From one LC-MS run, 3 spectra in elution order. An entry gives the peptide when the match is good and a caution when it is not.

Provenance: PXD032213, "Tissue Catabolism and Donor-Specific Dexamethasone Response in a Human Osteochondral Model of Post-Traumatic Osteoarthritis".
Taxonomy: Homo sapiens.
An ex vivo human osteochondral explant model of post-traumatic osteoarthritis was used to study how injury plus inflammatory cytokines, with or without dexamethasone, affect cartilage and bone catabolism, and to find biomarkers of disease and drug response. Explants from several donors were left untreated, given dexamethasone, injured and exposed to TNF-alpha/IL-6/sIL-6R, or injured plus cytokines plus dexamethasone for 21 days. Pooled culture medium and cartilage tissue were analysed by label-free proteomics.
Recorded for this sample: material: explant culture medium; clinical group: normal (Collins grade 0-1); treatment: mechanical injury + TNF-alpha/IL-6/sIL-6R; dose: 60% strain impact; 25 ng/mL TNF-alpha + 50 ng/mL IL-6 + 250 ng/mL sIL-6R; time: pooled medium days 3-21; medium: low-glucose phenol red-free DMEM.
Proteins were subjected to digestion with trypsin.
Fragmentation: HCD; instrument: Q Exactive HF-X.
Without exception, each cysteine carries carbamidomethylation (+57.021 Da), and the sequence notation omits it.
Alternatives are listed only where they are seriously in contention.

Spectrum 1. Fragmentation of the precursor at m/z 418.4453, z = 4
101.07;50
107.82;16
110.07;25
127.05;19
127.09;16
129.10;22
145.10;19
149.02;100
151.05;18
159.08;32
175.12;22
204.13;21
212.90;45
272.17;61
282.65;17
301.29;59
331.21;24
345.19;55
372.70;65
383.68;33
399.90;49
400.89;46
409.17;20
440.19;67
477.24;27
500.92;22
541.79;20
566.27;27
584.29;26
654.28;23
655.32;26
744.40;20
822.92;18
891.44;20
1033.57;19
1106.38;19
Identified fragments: none
Rank 1: no reliable match

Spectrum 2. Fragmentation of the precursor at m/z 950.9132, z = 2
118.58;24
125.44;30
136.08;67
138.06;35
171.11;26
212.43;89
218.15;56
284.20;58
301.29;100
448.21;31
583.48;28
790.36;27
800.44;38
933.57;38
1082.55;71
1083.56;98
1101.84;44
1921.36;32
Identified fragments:
- 218.15: y2+
- 448.21: y4+
- 171.11: b2+
- 284.20: b3+
- 136.08: imm Y
Rank 1: LGIYDADGDGDFDVDDAK (0.60); other (0.40)

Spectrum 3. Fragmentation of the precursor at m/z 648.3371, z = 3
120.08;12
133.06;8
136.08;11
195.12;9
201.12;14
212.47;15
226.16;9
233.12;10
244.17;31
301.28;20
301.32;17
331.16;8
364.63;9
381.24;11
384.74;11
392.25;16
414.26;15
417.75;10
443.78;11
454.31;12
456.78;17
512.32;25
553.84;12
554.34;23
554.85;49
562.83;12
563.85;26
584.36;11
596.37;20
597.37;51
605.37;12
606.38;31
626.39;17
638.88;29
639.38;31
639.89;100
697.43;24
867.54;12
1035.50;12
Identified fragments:
- 244.17: y2+
- 454.31: y4+
- 626.39: y6+
- 697.43: y7+
- 867.54: y9+
- 226.16: y2-H2O+
Rank 1: GTDECAIESIAVAATPIPK (0.90)